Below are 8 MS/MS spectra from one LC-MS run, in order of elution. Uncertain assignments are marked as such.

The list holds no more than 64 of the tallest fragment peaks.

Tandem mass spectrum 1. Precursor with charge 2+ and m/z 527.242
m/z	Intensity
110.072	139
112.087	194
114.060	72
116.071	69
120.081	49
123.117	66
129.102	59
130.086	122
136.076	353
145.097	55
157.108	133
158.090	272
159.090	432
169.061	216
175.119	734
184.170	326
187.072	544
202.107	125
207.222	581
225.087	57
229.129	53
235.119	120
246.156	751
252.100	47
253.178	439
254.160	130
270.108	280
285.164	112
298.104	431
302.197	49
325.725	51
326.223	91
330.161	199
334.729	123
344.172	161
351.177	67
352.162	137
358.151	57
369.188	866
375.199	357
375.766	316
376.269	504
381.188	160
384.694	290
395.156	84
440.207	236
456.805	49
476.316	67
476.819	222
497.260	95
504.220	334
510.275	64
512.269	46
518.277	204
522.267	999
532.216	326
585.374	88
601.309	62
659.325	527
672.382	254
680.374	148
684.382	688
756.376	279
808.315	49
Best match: none found
Neutral mass: 1052.469 Da

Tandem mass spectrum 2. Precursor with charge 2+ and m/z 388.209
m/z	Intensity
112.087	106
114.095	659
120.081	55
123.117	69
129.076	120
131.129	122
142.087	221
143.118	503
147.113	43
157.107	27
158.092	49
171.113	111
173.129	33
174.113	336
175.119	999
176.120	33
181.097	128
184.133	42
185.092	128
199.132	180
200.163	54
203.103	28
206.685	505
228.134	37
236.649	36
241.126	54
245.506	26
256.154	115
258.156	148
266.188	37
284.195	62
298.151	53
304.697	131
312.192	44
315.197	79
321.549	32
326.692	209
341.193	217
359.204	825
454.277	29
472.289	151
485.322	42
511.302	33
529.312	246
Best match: no reliable match
Neutral mass: 774.403 Da

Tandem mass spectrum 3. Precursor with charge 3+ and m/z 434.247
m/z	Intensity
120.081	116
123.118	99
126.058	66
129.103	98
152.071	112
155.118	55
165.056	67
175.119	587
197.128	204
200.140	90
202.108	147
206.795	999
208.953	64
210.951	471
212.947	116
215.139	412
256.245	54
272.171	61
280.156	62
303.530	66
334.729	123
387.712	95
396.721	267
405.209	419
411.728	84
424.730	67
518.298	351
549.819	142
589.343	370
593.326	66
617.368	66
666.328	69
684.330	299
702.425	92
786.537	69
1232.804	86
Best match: unidentified
Neutral mass: 1299.719 Da

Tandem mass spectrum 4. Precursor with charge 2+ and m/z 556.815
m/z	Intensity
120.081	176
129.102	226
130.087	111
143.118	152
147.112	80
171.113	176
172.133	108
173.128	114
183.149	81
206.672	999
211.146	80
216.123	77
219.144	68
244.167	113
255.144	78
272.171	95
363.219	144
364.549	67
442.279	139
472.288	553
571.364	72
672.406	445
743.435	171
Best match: unknown
Neutral mass: 1111.615 Da

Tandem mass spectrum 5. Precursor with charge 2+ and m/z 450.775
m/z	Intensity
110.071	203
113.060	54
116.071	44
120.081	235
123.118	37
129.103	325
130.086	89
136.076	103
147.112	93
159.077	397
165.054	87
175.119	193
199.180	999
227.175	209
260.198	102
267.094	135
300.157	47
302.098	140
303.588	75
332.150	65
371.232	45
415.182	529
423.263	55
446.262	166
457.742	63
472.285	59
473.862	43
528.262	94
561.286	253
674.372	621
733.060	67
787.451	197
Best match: no reliable match
Neutral mass: 899.535 Da

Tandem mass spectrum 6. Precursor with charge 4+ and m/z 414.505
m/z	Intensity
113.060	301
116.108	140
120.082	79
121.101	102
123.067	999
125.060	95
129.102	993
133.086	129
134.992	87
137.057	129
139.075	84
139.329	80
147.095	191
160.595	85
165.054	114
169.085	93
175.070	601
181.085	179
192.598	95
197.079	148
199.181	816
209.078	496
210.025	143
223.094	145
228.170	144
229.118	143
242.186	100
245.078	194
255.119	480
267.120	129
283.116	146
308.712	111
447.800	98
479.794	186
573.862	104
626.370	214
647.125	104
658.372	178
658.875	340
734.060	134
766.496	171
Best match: not identified
Neutral mass: 1653.991 Da

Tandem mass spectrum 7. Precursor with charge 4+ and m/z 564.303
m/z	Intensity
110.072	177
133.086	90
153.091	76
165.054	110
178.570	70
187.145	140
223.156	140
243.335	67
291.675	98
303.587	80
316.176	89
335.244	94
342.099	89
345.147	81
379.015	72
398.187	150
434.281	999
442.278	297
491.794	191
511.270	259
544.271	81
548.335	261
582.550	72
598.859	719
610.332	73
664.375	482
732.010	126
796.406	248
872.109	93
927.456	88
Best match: HIM(+15.99)LVADMMTLDGIVRPIGR
Certainty: 0.99
Other candidates: none found
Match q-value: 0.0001 | Neutral mass: 2253.183 Da | Stretches of unproven order: H1-M3, A6-D7, G13-R16, P17-R20
Fragment annotation:
mz,ion
110.072,imm(H)
223.156,a(2)
398.187,b(3)
434.281,y(8)²⁺
442.278,y(4)
491.794,y(9)²⁺
511.270,b(4)
548.335,y(10)²⁺
598.859,y(11)²⁺
610.332,b(5)
664.375,y(12)²⁺
796.406,b(7)
927.456,b(8)

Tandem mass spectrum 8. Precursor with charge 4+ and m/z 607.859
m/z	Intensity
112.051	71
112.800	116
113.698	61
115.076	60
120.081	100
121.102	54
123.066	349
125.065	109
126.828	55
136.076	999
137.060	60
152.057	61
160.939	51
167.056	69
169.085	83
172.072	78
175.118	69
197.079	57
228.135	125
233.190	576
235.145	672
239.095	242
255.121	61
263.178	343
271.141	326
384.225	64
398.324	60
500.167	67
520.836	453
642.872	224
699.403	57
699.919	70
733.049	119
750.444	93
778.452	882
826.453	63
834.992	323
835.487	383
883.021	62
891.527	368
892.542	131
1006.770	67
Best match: not identified
Neutral mass: 2427.407 Da

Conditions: Sampled organism(s): Pyrococcus furiosus. Structure-function study of archaeal RNA polymerase and Spt4/5 in Pyrococcus furiosus. Affinity purification-mass spectrometry compared His-tagged RNA polymerase (rpoD-tagged strain) pulldowns with a His-tag-only control strain to identify interacting proteins, four replicates each. Recorded for this sample: material: His-tag affinity eluate from cell lysate; genotype: His-tagged rpoD (RNA polymerase subunit D); treatment: pulldown bait: His-tagged RNA polymerase; time: 12 hours growth; medium: half-strength SME with yeast extract, peptone, pyruvate; setting: 95 °C, anaerobic. Proteolysis: trypsin. Data were collected on Q Exactive HF.